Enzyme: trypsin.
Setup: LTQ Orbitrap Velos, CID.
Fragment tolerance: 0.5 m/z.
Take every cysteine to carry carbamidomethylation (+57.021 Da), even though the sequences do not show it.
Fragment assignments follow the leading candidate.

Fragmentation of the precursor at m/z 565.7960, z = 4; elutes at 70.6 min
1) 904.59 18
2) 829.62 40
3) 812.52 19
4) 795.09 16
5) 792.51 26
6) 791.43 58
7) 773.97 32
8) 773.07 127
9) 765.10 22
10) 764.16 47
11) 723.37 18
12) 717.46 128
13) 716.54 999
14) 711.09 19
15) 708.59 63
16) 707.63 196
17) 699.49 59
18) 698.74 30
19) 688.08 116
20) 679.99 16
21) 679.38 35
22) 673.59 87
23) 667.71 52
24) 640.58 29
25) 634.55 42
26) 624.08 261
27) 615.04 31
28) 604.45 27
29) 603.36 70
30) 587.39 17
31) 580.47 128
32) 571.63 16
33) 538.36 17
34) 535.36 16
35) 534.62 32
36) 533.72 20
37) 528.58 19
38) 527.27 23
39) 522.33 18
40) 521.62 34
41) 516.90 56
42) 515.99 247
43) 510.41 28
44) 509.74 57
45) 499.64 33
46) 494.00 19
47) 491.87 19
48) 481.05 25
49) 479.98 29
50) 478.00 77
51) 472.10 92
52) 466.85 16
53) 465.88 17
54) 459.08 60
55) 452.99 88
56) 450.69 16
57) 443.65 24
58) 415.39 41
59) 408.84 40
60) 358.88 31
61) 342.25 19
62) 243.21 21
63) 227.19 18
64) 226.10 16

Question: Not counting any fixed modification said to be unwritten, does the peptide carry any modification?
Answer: No modifications to list.

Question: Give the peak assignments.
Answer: 580.47 y_9^2+ | 624.08 y_10^2+ | 688.08 y_11^2+ | 773.07 y_13^2+ | 515.99 y_13^3+ | 673.59 y_17^3+ | 243.21 b_2 | 603.36 b_5 | 707.63 y_12-H2O^2+ | 699.49 b_6-NH3 | 716.54 b_6 or y_12^2+ | 604.45 b_5 isotope

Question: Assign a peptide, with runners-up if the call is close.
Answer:
* NQVFNILGQSQNTPQYRPR, probability 99%

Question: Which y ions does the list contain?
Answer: y9, y10, y11, y13 and y17.